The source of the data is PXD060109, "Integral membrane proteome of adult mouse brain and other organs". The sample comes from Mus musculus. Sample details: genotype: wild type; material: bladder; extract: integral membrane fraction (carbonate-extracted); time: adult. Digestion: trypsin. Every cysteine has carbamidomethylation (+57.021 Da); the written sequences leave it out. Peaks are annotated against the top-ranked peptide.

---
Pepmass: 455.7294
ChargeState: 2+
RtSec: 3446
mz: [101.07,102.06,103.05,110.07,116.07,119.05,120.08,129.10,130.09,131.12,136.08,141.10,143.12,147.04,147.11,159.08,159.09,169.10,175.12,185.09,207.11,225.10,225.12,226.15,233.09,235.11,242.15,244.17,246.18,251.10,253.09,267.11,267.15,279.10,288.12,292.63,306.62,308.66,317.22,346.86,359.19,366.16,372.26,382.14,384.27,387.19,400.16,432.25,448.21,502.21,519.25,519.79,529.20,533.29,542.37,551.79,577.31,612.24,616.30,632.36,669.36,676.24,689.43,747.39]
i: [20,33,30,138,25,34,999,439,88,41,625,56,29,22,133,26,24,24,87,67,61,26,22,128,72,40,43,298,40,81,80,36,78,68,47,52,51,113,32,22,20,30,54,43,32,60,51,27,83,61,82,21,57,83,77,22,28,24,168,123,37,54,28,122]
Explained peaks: 147.11 [y1], 246.18 [y2], 317.22 [y3], 432.25 [y4], 533.29 [y5], 267.15 [y5²⁺], 632.36 [y6], 747.39 [y7], 279.10 [b2], 129.10 [y1-H2O], 130.09 [y1-NH3], 251.10 [a2], 288.12 [internal-TDA], 387.19 [internal-VTDA], 136.08 [imm(Y)]
Best hit: YDVTDAVK (secure, 99%)
Monoisotopic mass: 909.4444 Da; Matched intensity: 36%; Source protein: Collagen alpha-5(VI) chain (Col6a5, A6H584); Position in protein: 1153-1160; Measured neutral mass: 909.444 Da; Residues the ladder does not order: none
Likely co-fragmented peptide: FDHEM[Oxidation]FGLKPK [z=3] - 244.17 [y2], 372.26 [y3], 400.16 [b3], 529.20 [b4], 542.37 [y5], 676.24 [b5], 689.43 [y6]